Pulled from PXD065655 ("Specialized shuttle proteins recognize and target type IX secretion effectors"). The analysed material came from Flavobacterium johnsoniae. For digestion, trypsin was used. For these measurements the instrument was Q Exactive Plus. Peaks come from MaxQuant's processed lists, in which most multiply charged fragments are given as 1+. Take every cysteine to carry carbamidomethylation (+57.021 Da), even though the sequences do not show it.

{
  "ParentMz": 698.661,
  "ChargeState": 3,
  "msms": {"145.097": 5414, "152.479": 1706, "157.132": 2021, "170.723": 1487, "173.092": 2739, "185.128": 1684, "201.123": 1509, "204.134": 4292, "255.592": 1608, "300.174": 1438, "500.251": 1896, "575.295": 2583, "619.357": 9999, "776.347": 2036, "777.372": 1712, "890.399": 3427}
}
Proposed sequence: TASTLSTDIENANFDFYGK [90%]
PTMs: none
Elemental formula: C92H136N22O34
Theoretical neutral mass: 2092.9589 Da
Share of listed intensity explained: 46%
Backbone bonds with an ion: 5 of 18
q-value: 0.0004
Precursor neutral mass: 2092.961 Da
Fragment assignments:
a2	145.097
b2	173.092
int(LS)	201.123
y2	204.134
y6	776.347
b8	777.372
y7	890.399